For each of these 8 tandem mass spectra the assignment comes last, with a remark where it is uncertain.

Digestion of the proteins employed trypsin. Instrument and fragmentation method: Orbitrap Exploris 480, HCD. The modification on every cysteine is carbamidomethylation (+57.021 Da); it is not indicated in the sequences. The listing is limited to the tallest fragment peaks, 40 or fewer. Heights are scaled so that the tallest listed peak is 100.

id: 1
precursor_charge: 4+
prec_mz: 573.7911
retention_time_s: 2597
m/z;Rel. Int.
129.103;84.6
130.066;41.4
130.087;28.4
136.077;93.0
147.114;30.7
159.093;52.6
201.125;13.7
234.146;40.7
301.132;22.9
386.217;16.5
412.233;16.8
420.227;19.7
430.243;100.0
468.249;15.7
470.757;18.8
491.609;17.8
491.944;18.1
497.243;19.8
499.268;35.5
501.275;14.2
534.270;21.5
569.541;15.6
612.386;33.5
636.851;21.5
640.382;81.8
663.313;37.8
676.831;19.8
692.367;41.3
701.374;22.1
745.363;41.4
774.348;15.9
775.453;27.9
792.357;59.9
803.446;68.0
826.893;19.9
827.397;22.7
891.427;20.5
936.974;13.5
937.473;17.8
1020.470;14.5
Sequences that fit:
#1 RATTPLYHGFKEVEENWSK (confidence 99%)
Modified residues: none
Precursor error: +0.8 ppm
Observed mass: 2291.135 Da
Fragment ions: y1-H2O = 129.10, y1-NH3 = 130.09, imm(Y) = 136.08, y1 = 147.11, imm(W) = 159.09, y2 = 234.15, YH internal = 301.13, b4-H2O = 412.23, y3 = 420.23, b4 = 430.24, b8++ = 470.76, y12+++ = 497.24, b9++ = 499.27, y4 = 534.27, p-NH3++++ = 569.54, a6 = 612.39, b11++ = 636.85, b6 = 640.38, y5 = 663.31, y11++ = 676.83, b12-H2O++ = 692.37, b12++ = 701.37, y12++ = 745.36, y6-H2O = 774.35, a7 = 775.45, y6 = 792.36, b7 = 803.45, y13++ = 826.89, y13++ iso1 = 827.40, y7 = 891.43, b16++ = 936.97, b16++ iso1 = 937.47, y8 = 1020.47

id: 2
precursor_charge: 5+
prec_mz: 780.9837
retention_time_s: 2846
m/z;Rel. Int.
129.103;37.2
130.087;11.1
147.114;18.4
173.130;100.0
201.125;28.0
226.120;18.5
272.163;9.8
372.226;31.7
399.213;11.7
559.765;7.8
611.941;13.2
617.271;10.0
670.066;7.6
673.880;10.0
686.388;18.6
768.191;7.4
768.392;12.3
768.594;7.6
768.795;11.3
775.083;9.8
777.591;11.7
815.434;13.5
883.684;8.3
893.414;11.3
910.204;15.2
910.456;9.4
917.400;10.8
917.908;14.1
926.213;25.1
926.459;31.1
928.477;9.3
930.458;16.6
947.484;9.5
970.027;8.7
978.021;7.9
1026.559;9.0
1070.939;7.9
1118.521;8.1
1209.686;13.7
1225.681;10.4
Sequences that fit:
#1 SIAIMRPNNLVHFTESKLPQM(+15.99)ETEGMDEGKEPQK (confidence 75%)
#2 SIAIM(+15.99)RPNNLVHFTESKLPQMETEGMDEGKEPQK (confidence 10%)
Observed mass: 3899.882 Da
Fragment ions for the first candidate: y1-H2O = 129.10, y1-NH3 = 130.09, y1 = 147.11, a2 = 173.13, b2 = 201.13, PQ internal = 226.12, b3 = 272.16, y3 = 372.23, y7-H2O++ = 399.21, y10++ = 559.77, y16+++ = 617.27, b12++ = 673.88, y6 = 686.39, p-CH4SO^5 = 768.19, p-CH4SO^5 iso1 = 768.39, p-CH4SO^5 iso2 = 768.59, p-CH4SO^5 iso3 = 768.80, p-NH3^5 = 777.59, y7 = 815.43, b24+++ = 928.48, y8 = 930.46, b25+++ = 947.48, b17++ = 970.03, b18++ = 1026.56, y10 = 1118.52, b11 = 1209.69

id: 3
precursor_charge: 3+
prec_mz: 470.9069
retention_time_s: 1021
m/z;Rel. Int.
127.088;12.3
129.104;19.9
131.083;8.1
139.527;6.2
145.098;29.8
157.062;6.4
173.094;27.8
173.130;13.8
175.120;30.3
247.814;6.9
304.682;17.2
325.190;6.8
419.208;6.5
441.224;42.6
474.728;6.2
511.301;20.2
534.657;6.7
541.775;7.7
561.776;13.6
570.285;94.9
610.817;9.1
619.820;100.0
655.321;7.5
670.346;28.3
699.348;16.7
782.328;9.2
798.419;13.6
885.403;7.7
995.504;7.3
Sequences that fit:
#1 ATVGLRQEDHER (confidence 95%)
Modified residues: none
Precursor error: -1.6 ppm
Observed mass: 1409.699 Da
Fragment ions: a2 = 145.10, b2 = 173.09, y1 = 175.12, y3 = 441.22, y8++ = 541.78, y9-NH3++ = 561.78, y9++ = 570.29, y10-H2O++ = 610.82, y10++ = 619.82, y11++ = 670.35

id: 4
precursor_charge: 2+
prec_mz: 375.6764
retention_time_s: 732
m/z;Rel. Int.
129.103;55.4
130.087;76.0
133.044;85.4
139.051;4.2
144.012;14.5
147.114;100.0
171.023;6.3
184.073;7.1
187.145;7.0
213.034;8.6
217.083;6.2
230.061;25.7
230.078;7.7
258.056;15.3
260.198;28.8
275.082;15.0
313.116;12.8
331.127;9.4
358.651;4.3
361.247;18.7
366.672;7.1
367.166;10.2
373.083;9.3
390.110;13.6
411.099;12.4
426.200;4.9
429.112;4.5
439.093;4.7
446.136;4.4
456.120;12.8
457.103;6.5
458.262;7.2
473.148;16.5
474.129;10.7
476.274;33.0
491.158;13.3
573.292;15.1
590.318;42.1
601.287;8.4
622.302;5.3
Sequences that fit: no confident match
Observed mass: 749.338 Da

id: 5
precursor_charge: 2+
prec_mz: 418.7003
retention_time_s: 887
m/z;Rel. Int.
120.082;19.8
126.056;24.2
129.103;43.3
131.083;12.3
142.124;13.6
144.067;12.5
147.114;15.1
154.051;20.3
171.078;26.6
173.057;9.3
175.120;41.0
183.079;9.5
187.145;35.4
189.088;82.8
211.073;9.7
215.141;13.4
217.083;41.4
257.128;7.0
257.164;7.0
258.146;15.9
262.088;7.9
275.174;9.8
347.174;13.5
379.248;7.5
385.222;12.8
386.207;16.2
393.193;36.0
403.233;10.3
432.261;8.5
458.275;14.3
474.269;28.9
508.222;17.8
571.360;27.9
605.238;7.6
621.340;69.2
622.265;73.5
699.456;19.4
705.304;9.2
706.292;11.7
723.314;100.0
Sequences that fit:
#1 ITNDSMR (confidence 90%)
Modified residues: none
Precursor error: +0.3 ppm
Observed mass: 835.386 Da
Fragment ions: y1 = 175.12, a2 = 187.15, b2 = 215.14, y3 = 393.19, y4 = 508.22, y5-NH3 = 605.24, y5 = 622.27, y6-H2O = 705.30, y6-NH3 = 706.29, y6 = 723.31

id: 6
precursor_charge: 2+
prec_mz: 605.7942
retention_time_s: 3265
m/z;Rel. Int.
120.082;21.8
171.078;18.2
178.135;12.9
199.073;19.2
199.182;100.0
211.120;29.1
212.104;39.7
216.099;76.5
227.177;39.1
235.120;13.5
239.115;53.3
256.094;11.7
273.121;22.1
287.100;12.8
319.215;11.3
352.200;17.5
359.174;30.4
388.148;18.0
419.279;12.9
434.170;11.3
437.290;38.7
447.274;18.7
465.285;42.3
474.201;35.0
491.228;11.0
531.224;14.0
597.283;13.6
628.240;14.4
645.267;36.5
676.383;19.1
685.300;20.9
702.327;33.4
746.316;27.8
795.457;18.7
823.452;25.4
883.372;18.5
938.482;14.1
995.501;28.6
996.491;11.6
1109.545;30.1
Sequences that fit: no peptide assigned
Observed mass: 1209.574 Da

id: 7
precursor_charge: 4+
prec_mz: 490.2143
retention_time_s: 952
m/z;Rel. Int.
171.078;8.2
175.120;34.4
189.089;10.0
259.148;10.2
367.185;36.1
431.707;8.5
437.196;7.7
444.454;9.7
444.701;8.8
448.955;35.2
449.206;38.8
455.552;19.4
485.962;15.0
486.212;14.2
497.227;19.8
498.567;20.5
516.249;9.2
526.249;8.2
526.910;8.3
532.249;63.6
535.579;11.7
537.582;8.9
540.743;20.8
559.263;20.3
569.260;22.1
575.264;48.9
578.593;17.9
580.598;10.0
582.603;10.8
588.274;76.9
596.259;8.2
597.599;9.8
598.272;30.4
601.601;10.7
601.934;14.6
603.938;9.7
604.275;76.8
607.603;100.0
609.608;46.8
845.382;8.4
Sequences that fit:
#1 M(+15.99)SETERQSMESERADR (confidence 99%)
Modified residues: oxidation on M1
Precursor error: +0.8 ppm
Observed mass: 1956.828 Da
Fragment ions: b2-CH4SO = 171.08, y1 = 175.12, y4++ = 259.15, y6++ = 367.19, y7++ = 431.71, y11+++ = 455.55, p-NH3++++ = 485.96, p-NH3++++ iso1 = 486.21, y8++ = 497.23, y12+++ = 498.57, y13+++ = 532.25, y9++ = 540.74, y14+++ = 575.26, y10-NH3++ = 596.26, y15+++ = 604.28, y7-NH3 = 845.38

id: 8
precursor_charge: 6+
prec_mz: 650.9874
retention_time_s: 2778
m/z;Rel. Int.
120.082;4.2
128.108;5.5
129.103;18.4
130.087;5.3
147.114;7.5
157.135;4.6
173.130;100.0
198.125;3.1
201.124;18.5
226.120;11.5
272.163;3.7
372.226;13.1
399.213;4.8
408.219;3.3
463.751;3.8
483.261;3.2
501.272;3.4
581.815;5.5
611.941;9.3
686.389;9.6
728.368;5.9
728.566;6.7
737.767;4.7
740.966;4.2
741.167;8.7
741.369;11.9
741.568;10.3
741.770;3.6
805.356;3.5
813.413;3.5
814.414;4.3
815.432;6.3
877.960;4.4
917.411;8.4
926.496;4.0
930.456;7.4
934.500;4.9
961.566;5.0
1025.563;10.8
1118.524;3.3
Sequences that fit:
#1 SIAIM(+15.99)RPNNLVHFTESKLPQMETEGMDEGKEPQK (confidence 85%)
Modified residues: oxidation on M5
Precursor error: -1.2 ppm
Observed mass: 3899.881 Da
Fragment ions: imm(F) = 120.08, y1-H2O = 129.10, y1-NH3 = 130.09, y1 = 147.11, a2 = 173.13, PQ-CO internal = 198.13, b2 = 201.12, PQ internal = 226.12, b3 = 272.16, y3 = 372.23, y7-H2O++ = 399.21, y7++ = 408.22, y4-H2O = 483.26, y4 = 501.27, y16+++ = 611.94, y6 = 686.39, y7 = 815.43, y16++ = 917.41, y8 = 930.46, b18-H2O++ = 1025.56, y10 = 1118.52